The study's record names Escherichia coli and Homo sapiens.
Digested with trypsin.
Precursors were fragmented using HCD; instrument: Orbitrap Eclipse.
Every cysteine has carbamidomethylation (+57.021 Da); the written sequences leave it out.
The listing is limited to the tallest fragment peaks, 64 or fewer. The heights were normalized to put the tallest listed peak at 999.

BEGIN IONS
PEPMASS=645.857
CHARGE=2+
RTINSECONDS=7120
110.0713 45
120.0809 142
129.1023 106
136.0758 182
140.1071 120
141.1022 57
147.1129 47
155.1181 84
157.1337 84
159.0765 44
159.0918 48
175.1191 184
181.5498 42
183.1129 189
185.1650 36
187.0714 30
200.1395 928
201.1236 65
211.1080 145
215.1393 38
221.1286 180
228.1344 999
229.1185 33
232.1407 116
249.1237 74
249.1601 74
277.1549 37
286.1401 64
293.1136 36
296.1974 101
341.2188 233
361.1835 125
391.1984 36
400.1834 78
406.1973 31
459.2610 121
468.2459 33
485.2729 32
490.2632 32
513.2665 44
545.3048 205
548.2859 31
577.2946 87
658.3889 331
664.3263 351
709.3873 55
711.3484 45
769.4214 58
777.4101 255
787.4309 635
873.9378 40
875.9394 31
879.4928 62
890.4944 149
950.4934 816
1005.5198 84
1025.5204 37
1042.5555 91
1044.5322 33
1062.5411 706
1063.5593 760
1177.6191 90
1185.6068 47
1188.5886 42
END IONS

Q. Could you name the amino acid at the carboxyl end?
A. R (arginine).

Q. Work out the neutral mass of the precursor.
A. That works out to 1289.699 Da: (m/z − 1.00728) × 2.

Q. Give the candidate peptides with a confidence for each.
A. LNLYELK[Propionyl]EGR
Posterior probability: 0.90

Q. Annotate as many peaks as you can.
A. [(136.0758, "imm Y"), (159.0765, "internal-EG-CO"), (175.1191, "y1"), (187.0714, "internal-EG"), (200.1395, "a2"), (211.1080, "b2-NH3"), (228.1344, "b2"), (232.1407, "y2"), (249.1601, "internal-LY-CO"), (277.1549, "internal-LY"), (293.1136, "internal-YE"), (341.2188, "b3"), (361.1835, "y3"), (391.1984, "internal-NLY"), (406.1973, "internal-LYE"), (545.3048, "y4"), (658.3889, "y5"), (769.4214, "y6-H2O"), (787.4309, "y6"), (950.4934, "y7"), (1042.5555, "b8-NH3"), (1177.6191, "y9")]

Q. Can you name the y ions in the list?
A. y1, y2, y3, y4, y5, y6, y7 and y9.